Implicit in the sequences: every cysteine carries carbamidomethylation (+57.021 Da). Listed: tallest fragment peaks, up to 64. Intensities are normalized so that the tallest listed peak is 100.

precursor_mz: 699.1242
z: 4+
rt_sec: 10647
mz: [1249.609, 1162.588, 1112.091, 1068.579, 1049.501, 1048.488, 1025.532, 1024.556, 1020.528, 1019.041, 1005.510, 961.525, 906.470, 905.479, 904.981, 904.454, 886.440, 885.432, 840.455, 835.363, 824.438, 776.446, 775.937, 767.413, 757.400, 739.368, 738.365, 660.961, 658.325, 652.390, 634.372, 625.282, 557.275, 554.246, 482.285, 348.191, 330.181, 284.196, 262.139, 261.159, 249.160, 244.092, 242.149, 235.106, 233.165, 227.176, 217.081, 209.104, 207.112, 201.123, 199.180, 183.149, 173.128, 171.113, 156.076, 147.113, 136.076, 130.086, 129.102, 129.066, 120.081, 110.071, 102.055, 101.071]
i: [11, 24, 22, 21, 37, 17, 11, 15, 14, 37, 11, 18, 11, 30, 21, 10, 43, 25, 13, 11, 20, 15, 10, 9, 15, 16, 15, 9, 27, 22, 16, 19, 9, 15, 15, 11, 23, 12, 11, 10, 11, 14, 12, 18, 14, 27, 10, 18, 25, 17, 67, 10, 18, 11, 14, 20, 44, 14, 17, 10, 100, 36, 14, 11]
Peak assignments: [(156.076, "y_1 +H"), (482.285, "y_4 +ARV"), (652.390, "y_6 +GI"), (767.413, "y_7 +D"), (824.438, "y_8 +G"), (1024.556, "y_10 +SI"), (775.937, "y_15++"), (840.455, "y_16++ +E"), (904.981, "y_17++ +E"), (961.525, "y_18++ +L"), (1019.041, "y_19++ +D"), (1068.579, "y_20++ +V"), (1112.091, "y_21++ +S"), (227.176, "b_2 +IL"), (284.196, "b_3 +G"), (757.400, "b_8"), (1005.510, "b_20-NH3++"), (199.180, "a_2"), (242.149, "LGA internal"), (244.092, "GAD internal"), (102.055, "imm E"), (110.071, "imm H"), (776.446, "y_15++ isotope"), (905.479, "y_17++ isotope")]
Possible peptides:
1. ILGADTSVDLEETGRVLSIGDGIARVH	near certain, 99%
Modified residues: none | Calculated monoisotopic mass: 2792.4668 Da | Cleavages seen: 15 of 26 | Organism: Homo sapiens

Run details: The sample is from Homo sapiens. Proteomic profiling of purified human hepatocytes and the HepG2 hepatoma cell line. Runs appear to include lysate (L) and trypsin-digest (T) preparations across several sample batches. The sample: method: Q Exactive, LC-MS/MS. Spectra were acquired by HCD fragmentation.